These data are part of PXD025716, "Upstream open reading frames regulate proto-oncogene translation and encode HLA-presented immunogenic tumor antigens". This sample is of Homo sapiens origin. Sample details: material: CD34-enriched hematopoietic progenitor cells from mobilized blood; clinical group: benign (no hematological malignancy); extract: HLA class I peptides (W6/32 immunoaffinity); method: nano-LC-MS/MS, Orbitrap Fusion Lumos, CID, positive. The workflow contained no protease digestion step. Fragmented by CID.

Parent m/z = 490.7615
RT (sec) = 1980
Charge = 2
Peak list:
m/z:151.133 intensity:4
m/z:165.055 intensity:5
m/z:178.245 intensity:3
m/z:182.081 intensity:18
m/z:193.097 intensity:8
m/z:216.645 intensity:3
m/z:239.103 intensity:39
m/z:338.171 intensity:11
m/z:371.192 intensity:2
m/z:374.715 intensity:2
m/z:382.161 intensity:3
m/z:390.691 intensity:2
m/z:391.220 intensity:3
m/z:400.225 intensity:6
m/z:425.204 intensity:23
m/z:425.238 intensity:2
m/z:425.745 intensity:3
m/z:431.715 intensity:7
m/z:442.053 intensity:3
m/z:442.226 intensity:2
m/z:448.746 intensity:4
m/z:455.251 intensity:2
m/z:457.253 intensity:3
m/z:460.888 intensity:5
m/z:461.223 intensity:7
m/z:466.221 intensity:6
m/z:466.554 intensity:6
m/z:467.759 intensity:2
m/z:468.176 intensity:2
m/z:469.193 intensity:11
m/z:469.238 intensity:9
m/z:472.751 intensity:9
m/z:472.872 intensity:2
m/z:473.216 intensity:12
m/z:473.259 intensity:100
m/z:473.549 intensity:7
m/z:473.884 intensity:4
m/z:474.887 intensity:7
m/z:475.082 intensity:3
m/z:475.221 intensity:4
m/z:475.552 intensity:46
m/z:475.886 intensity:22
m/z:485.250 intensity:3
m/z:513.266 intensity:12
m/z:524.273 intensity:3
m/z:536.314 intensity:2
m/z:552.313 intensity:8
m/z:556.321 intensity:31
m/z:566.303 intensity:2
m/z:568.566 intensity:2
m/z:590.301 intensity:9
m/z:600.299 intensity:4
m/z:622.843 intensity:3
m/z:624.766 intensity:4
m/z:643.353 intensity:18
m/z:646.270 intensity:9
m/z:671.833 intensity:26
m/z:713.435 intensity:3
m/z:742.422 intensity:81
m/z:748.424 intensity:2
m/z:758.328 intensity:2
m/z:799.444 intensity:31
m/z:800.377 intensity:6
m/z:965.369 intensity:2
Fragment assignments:
182.08,y1
239.10,y2
338.17,y3
425.20,y4
524.27,y5
457.25,b4
556.32,b5
643.35,b6
742.42,b7
799.44,b8
400.23,b8^2+
391.22,b8-H2O^2+
Interpretation: SRVNVSVGY
P(correct): 99%
Elemental formula: C42H69N13O14
Calculated monoisotopic mass: 979.5087 Da
Precursor error: -0.3 ppm
Taxon: Homo sapiens
Precursor neutral mass: 979.508 Da
Order taken from the database: S1-N4